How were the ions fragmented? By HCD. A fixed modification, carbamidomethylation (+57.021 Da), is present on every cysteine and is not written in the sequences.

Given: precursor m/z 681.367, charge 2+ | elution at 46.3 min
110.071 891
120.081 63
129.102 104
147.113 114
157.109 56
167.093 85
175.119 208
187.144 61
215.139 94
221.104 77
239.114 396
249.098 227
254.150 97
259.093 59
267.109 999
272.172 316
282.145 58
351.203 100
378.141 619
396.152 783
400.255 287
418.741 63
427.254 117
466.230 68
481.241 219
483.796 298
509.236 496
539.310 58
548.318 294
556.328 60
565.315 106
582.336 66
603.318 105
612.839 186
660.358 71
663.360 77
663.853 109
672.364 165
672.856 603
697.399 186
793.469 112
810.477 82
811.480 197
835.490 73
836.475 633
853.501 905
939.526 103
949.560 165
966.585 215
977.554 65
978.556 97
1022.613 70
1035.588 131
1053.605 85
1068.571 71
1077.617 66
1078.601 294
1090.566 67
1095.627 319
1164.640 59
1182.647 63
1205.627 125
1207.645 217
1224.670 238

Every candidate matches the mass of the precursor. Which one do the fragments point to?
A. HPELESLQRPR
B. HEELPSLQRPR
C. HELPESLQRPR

Choose B, HEELPSLQRPR.

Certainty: firm, 99%
What each peak is: 110.071 immonium H | 157.109 y(1)-H2O | 175.119 y(1) | 239.114 a(2) | 249.098 b(2)-H2O | 259.093 internal EE | 267.109 b(2) | 272.172 y(2) | 378.141 b(3)-H2O | 396.152 b(3) | 418.741 y(7)-NH3^2 | 427.254 y(7)^2 | 481.241 a(4) | 483.796 y(8)^2 | 509.236 b(4) | 539.310 y(4)-NH3 | 548.318 y(9)^2 | 556.328 y(4) | 582.336 internal PSLQR | 612.839 y(10)^2 | 672.364 precursor-H2O^2 | 672.856 precursor-NH3^2 | 835.490 y(7)-H2O | 836.475 y(7)-NH3 | 853.501 y(7) | 949.560 y(8)-NH3 | 966.585 y(8) | 1077.617 y(9)-H2O | 1078.601 y(9)-NH3 | 1090.566 b(9) | 1095.627 y(9) | 1207.645 y(10)-NH3 | 1224.670 y(10)